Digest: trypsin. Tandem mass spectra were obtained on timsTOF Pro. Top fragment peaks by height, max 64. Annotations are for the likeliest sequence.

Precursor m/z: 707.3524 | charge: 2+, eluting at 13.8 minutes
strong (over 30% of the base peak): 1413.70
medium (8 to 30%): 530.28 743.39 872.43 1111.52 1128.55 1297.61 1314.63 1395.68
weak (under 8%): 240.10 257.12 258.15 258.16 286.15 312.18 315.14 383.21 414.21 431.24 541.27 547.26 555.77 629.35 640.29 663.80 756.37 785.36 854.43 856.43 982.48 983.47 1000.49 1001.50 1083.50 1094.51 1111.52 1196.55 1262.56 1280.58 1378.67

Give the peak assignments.
257.12  int(QQ)
258.16  a2
286.15  b2
312.18  y2
315.14  int(WQ)
383.21  y3
414.21  b3
530.28  y4
555.77  y9-H2O^2+
629.35  y5
743.39  y6
785.36  b6
854.43  y7-H2O
872.43  y7
982.48  y8-H2O
983.47  y8-NH3
1000.49  y8
1111.52  y9-NH3
1128.55  y9
1297.61  y10-NH3
1314.63  y10
1413.70  parent

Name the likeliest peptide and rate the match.
VWQQENVFAHR (99%)

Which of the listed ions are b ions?
b2, b3 and b6.